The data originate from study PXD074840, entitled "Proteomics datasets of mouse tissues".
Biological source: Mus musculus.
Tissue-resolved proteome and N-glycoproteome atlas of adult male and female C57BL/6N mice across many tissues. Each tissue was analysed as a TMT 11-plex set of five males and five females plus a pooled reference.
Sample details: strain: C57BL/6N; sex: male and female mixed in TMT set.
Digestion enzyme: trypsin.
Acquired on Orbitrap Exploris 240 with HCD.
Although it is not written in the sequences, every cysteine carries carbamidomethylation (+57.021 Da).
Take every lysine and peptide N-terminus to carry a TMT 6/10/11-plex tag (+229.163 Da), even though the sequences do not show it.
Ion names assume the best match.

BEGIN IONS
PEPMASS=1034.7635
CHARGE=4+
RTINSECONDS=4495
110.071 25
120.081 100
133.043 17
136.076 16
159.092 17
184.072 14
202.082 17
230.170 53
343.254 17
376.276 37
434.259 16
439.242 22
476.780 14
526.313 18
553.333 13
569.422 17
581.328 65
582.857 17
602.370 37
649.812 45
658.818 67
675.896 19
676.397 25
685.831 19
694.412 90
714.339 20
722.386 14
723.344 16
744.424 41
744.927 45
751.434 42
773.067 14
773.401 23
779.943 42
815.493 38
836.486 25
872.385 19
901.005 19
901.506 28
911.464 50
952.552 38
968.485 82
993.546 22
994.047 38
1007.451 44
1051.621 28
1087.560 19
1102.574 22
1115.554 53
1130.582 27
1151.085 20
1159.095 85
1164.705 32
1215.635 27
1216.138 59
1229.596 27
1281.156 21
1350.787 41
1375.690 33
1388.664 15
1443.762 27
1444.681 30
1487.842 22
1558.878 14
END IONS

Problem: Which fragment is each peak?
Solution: y1 376.28, y3 602.37, y5 815.49, y6 952.55, y6++ 476.78, y7 1051.62, y7++ 526.31, y8 1164.71, y8++ 582.86, y9 1350.79, y9++ 675.90, y10 1487.84, y10++ 744.42, y11 1558.88, y11++ 779.94, y12++ 836.49, y13++ 901.01, y15++ 993.55, y18++ 1130.58, y19++ 1159.10, y19+++ 773.07, y20++ 1215.64, y21++ 1281.16, b2 434.26, b3 581.33, b4 694.41, b5 751.43, b6 911.46, b7 968.49, b8 1115.55, b9 1229.60, b12 1444.68, b4-H2O 676.40, a3 553.33, a8 1087.56, internal NS-H2O 184.07, internal NS 202.08, imm. H 110.07, imm. F 120.08, imm. C(cam) 133.04, imm. W 159.09, tag ion 230.17, y10++ isotope 744.93, y19+++ isotope 773.40, y13++ isotope 901.51, y15++ isotope 994.05, y20++ isotope 1216.14

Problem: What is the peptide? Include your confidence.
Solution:
1. GFFLGCGFNSAGMMLGGGCGQELAHWIVHGRPEK (confidence 99%)

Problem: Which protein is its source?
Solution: Sarcosine dehydrogenase, mitochondrial (Sardh, Q99LB7), residues 403 to 436.

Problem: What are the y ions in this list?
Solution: y1, y3, y5, y6, y7, y8, y9, y10, y11, y12, y13, y15, y18, y19, y20 and y21.

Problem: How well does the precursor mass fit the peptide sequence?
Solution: The calculated m/z comes out at 1034.7625, for an error of +1.0 ppm.

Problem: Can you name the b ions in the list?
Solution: b2, b3, b4, b5, b6, b7, b8, b9 and b12.